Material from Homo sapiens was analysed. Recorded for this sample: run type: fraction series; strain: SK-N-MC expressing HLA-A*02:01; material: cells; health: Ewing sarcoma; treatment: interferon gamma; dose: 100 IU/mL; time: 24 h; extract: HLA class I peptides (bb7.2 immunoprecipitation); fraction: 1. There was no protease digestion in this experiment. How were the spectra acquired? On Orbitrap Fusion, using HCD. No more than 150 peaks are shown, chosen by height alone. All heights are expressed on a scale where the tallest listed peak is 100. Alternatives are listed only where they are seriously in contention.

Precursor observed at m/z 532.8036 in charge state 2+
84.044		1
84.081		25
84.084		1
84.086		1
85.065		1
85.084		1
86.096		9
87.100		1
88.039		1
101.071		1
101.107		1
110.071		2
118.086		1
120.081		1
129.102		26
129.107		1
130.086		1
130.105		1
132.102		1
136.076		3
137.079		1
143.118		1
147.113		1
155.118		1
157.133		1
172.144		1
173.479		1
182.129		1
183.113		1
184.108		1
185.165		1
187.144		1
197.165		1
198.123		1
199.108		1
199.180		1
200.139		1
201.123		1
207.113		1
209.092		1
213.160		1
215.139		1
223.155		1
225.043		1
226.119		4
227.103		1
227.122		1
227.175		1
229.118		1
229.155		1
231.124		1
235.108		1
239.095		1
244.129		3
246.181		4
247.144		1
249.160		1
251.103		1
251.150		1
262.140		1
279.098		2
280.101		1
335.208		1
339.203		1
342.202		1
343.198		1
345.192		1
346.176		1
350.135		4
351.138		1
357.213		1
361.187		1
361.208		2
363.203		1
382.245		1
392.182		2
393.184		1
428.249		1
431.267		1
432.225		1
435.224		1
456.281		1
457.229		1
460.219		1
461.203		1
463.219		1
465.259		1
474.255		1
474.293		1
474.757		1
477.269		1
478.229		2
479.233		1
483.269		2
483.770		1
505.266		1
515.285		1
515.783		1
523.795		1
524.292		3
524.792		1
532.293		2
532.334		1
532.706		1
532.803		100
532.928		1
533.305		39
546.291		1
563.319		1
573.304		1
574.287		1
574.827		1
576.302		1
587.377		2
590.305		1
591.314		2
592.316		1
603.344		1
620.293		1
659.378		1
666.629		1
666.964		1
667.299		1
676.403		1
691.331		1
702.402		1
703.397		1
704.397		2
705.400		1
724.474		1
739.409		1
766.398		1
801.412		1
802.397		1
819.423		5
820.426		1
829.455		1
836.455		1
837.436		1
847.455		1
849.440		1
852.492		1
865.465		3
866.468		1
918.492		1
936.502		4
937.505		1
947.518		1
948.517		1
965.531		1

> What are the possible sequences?
KAYDLLDKV
Estimated probability: 99%

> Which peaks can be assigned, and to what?
imm. K-NH3 84.081 | imm. L/I 86.096 | imm. L/I 13C 87.100 | imm. D 88.039 | a(1) 101.107 | y(1) 118.086 | imm. Y 136.076 | imm. Y 13C 137.079 | a(2) 172.144 | b(2)-H2O 182.129 | b(2)-NH3 183.113 | b(2) 200.139 | y(2)-NH3 229.155 | y(2) 246.181 | a(3) 335.208 | internal DLL 342.202 | y(3)-H2O 343.198 | b(3)-H2O 345.192 | b(3)-NH3 346.176 | internal AYD 350.135 | internal AYD 13C 351.138 | internal LDK 357.213 | y(3) 361.208 | b(3) 363.203 | internal YDL 392.182 | internal YDL 13C 393.184 | y(4)-H2O 456.281 | internal DLLD 457.229 | b(4)-H2O 460.219 | b(4)-NH3 461.203 | internal AYDL 463.219 | b(8)-H2O 2+ 465.259 | y(4) 474.293 | b(4) 478.229 | b(4) 13C 479.233 | internal YDLL 505.266 | parent-H2O 2+ 523.795 | parent-NH3 2+ 524.292 | parent-NH3 2+ 13C 524.792 | parent 2+ 532.803 | parent 2+ 13C 533.305 | a(5) 563.319 | b(5)-H2O 573.304 | b(5)-NH3 574.287 | y(5) 587.377 | b(5) 591.314 | b(5) 13C 592.316 | a(6) 676.403 | y(6) 702.402 | b(6) 704.397 | b(6) 13C 705.400 | b(7)-H2O 801.412 | b(7)-NH3 802.397 | b(7) 819.423 | b(7) 13C 820.426 | y(7)-H2O 847.455 | y(7) 865.465 | y(7) 13C 866.468 | y(8)-H2O 918.492 | y(8) 936.502 | y(8) 13C 937.505 | b(8) 947.518 | b(8) 13C 948.517

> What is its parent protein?
HEAT repeat-containing protein 1 (HEATR1, Q9H583), residues 1583 to 1591.

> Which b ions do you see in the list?
b2, b3, b4, b5, b6, b7 and b8.

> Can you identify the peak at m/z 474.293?
m/z 474.293 is identified as y(4), representing the last 4 residues (LDKV), charge 1+.

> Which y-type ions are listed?
y1, y2, y3, y4, y5, y6, y7 and y8.